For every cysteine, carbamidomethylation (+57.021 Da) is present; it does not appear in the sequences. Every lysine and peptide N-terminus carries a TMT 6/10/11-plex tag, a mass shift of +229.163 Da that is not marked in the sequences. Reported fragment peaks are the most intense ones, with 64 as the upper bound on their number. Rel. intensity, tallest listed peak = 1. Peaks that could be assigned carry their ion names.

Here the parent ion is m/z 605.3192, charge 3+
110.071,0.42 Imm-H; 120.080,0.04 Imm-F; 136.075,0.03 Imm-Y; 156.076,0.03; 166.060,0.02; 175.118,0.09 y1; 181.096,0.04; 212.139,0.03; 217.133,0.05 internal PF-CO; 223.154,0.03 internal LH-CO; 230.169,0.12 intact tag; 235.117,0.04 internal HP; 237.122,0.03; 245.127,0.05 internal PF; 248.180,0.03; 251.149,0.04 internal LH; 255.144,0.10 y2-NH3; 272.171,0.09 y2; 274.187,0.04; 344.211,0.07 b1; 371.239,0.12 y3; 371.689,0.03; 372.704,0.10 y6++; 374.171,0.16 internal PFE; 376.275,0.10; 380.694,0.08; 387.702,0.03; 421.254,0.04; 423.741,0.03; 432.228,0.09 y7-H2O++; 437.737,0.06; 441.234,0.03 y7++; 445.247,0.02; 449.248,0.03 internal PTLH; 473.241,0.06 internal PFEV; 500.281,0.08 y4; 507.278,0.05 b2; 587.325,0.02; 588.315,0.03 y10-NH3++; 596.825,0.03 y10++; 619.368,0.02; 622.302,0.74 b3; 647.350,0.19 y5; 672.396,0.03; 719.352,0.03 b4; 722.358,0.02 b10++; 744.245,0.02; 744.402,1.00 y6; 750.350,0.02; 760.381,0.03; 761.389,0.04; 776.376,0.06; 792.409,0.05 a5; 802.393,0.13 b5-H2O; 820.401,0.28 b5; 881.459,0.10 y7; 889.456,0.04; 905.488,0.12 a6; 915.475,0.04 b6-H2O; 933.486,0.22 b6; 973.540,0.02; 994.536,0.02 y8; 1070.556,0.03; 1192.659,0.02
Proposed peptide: NYDPTLHPFEVPR
Confidence: almost certain, 99%
Alternative assignments: none in contention
Mods: only the fixed ones
Calculated monoisotopic mass: 1812.9362 Da
Matched intensity: 83%
Backbone bonds with an ion: 12 of 12
Protein: DDB1- and CUL4-associated factor 13 (Dcaf13, Q6PAC3)
Protein positions: 27-39
Order not fixed by the main ion series: none

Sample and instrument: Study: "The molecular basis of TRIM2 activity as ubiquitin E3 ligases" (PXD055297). The study's record names Homo sapiens and Mus musculus. Conditions of this sample: method: TMT isobaric labelling, high pH reversed-phase fractionation, nanoLC-MS/MS DDA; fraction: fraction 10. Enzyme used for proteolysis: trypsin. Precursor fragmentation: HCD.